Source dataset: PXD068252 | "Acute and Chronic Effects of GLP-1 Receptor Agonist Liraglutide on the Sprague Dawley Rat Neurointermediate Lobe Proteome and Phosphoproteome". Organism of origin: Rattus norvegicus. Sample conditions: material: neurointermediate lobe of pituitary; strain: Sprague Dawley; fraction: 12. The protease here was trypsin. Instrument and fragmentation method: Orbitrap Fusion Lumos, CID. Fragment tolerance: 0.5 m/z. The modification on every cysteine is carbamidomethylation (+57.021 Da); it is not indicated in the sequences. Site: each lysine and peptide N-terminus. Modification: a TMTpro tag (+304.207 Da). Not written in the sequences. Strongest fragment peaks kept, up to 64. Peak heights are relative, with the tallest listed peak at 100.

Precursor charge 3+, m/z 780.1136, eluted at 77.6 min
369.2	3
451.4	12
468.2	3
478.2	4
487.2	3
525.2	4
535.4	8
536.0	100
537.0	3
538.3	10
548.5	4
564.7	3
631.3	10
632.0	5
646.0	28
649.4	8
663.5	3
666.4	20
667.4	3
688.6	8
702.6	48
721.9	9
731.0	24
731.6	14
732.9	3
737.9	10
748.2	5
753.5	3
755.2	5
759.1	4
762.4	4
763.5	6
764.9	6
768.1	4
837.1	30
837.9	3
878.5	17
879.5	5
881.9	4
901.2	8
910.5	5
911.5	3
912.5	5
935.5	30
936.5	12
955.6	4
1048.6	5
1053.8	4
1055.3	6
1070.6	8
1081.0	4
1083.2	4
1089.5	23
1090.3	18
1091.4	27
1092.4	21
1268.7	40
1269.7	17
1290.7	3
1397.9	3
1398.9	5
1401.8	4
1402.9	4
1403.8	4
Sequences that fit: {"KAFN[Deamidated]GYLGPDQSK": "98%"}
PTMs: deamidation on N4; Elemental formula: C88[13C]21H171N19[15N]6O30; Calculated monoisotopic mass: 2337.3150 Da; Precursor error: +1.7 ppm; Matched intensity: 63%; From protein: S-formylglutathione hydrolase (Esd, B0BNE5); Organism: Rattus norvegicus; Measured neutral mass: 2337.319 Da; Stretches of unproven order: K1-F3, G5-Y6, P9-D10
Peak annotations:
451.4 y1
468.2 y6 2+
536.0 b4 2+
538.3 y2
646.0 b6 2+
649.4 y3-NH3
666.4 y3
667.4 y3 13C
702.6 b7 2+
721.9 b8-H2O 2+
731.0 b8 2+
763.5 y4-H2O
837.1 b10 2+
878.5 y5
879.5 y5 13C
901.2 b11 2+
935.5 y6
936.5 y6 13C
955.6 b3
1048.6 y7
1070.6 b4
1268.7 y9
1269.7 y9 13C
1290.7 b6